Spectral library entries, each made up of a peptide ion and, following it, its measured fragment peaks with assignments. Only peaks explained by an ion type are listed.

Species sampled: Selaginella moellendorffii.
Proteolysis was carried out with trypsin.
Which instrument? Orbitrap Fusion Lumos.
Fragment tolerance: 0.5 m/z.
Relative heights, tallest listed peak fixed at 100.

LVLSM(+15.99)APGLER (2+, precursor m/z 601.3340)
495.52,100 = y9^2
571.47,43 = y5
876.68,42 = y8
989.75,37 = y9
642.51,30 = y6
592.55,28 = prec-18^2
990.75,17 = y9 M+1
631.50,17 = b6
789.63,15 = y7
877.61,15 = y8 M+1
560.52,12 = b5
572.41,11 = y5 M+1
213.19,7 = b2
643.51,7 = y6 M+1
613.48,6 = b6-18
790.60,6 = y7 M+1
898.78,5 = b9
542.38,5 = b5-18
326.33,5 = b3
1027.89,4 = b10
632.47,4 = b6 M+1
899.84,3 = b9 M+1
413.33,3 = b4
304.27,3 = y2
561.55,3 = b5 M+1
474.39,3 = y4
185.24,3 = a2
Confidence in the match: confident

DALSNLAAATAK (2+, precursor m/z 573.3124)
564.65,100 = prec-18^2
846.68,57 = y9
532.46,36 = y6
759.69,31 = y8
480.48,30 = y10^2
614.51,20 = b6
847.66,20 = y9 M+1
461.39,18 = y5
645.62,14 = y7
827.65,13 = b9
319.30,13 = y3
533.42,11 = y6 M+1
685.59,11 = b7
959.88,11 = y10
760.61,10 = y8 M+1
756.52,9 = b8
Confidence in the match: confident

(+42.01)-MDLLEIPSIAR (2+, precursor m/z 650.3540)
543.50,100 = y5
757.50,74 = b6
515.42,60 = b4
785.67,57 = y7
758.50,40 = b6 M+1
544.47,39 = y5 M+1
786.63,34 = y7 M+1
402.27,26 = b3
516.39,21 = b4 M+1
898.75,15 = y8
656.59,9 = y6
641.76,8 = prec-18^2
403.25,8 = b3 M+1
639.45,6 = y6-17
564.10,5 = y10^2
1036.73,4 = b9-18
246.30,3 = y2
446.44,2 = y4
1126.83,2 = y10
Confidence in the match: confident